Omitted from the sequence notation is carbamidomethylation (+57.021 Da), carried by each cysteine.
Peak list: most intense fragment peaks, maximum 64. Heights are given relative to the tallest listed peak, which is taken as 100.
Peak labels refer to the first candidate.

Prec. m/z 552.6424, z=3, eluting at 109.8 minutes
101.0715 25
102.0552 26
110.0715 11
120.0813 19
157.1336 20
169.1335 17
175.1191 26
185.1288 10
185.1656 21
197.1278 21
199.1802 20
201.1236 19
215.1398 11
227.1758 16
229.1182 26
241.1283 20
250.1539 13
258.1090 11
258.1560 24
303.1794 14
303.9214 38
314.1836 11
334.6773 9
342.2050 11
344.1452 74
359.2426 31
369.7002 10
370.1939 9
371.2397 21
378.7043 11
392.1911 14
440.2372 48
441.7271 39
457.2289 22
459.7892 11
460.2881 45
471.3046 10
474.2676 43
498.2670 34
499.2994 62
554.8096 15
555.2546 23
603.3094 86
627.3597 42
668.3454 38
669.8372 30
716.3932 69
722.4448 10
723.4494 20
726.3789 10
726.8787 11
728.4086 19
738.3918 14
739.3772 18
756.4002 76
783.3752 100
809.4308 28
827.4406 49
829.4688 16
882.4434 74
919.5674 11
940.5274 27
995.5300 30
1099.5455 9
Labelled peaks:
- y1, 175.1191
- y3, 359.2426
- y4, 474.2676
- y5, 603.3094
- y6, 716.3932
- y7, 829.4688
- b2, 227.1758
- b7, 756.4002
- b7^2, 378.7043
- b8, 827.4406
- b9, 940.5274
- b7-18, 738.3918
- b7-18^2, 369.7002
- b8-18, 809.4308
- a2, 199.1802
- a7, 728.4086
- Imm-E, 102.0552
- Imm-H, 110.0715
- Imm-F, 120.0813
Best match: LLHGSFTALLEDALR (confident)
Chemical formula: C75H122N20O22; Share of listed intensity explained: 34%; Bond coverage: 8 of 14; Organism: Mus musculus; Measured neutral mass: 1654.905 Da; Residues whose order the peaks leave open: H3-T7, A13-L14
Probable co-eluting peptide: TRLQQELDDLLVDLDHQR (4+), giving b2 258.1560, y2 303.1794, b3 371.2397, y3 440.2372, b4 499.2994, b5 627.3597, y5 668.3454, y6 783.3752, y7 882.4434, y8 995.5300

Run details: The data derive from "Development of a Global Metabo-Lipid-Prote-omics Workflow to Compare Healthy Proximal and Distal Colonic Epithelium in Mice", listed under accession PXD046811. Organism of origin: Mus musculus. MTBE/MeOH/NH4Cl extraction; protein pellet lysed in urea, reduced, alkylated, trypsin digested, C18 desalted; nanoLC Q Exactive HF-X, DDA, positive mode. Proteolysis was carried out with trypsin. Instrument: Q Exactive HF-X; fragmentation: HCD.